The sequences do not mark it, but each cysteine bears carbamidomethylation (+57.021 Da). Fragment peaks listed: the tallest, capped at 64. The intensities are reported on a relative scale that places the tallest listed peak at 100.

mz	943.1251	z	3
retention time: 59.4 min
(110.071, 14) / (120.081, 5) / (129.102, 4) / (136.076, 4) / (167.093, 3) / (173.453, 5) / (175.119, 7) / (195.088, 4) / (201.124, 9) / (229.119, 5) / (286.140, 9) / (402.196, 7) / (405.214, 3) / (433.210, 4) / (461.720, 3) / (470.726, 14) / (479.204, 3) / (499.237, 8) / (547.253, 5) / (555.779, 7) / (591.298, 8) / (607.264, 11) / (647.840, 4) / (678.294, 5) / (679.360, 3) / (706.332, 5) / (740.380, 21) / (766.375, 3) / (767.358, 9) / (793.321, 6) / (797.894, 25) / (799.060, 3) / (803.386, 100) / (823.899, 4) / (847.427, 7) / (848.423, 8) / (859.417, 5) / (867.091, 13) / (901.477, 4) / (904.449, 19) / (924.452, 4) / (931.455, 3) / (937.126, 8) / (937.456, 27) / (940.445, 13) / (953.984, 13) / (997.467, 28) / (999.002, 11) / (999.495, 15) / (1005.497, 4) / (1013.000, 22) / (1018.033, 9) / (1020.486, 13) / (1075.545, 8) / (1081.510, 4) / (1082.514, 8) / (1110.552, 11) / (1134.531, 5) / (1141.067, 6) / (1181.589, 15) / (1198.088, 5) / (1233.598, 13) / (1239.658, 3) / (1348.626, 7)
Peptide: DLGFNMDKVNVN[Deamidated]GGAIALGHPVGASGCR - almost certain
Formula: C119H191N37O39S2
Calculated mass: 2826.3541 Da
Precursor mass error: -0.2 ppm
Intensity explained: 86%
Observed mass: 2826.353 Da
Order not fixed by the main ion series: D1-L2, G13-A15, G23-A24, S25-C27
Assigned peaks:
ion	m/z
Imm-H	110.071
Imm-F	120.081
int GH-28	167.093
y1	175.119
int GH	195.088
a2	201.124
b2	229.119
b3	286.140
y8^2	402.196
a4	405.214
b4	433.210
y9-18^2	461.720
y9^2	470.726
y4	479.204
y10^2	499.237
b5	547.253
y11^2	555.779
y12^2	591.298
y6	607.264
y13^2	647.840
b6	678.294
y7	706.332
y16^2	740.380
b15^2	767.358
b7	793.321
y17^2	797.894
y8	803.386
b16^2	823.899
y18^2	847.427
b17^2	859.417
y26^3	867.091
y19^2	904.449
precursor-18^3	937.126
precursor-17^3	937.456
y9	940.445
y20^2	953.984
y10	997.467
b20^2	1013.000
y21^2	1018.033
b9	1020.486
y22^2	1075.545
y11	1110.552
b10	1134.531
y23^2	1141.067
y12	1181.589
y24^2	1198.088
b11	1233.598
b12	1348.626

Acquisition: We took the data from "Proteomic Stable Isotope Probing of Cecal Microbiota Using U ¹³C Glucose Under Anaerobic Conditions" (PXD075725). Proteomic stable isotope probing was used to identify active members of mouse cecal microbiota that assimilate carbon from glucose. Cecal microbiota were incubated anaerobically in deoxygenated M9 medium with 100% U-13C glucose, and proteins were analysed by metaproteomics to measure 13C incorporation. Sample conditions: organism: mouse cecal microbiota; treatment: 100% U-13C glucose labelling; medium: deoxygenated M9 medium with 0.3 g/L sodium thioglycolate; setting: anaerobic incubation. Enzyme used for proteolysis: trypsin. Precursors were fragmented using HCD; instrument: Orbitrap Fusion Lumos.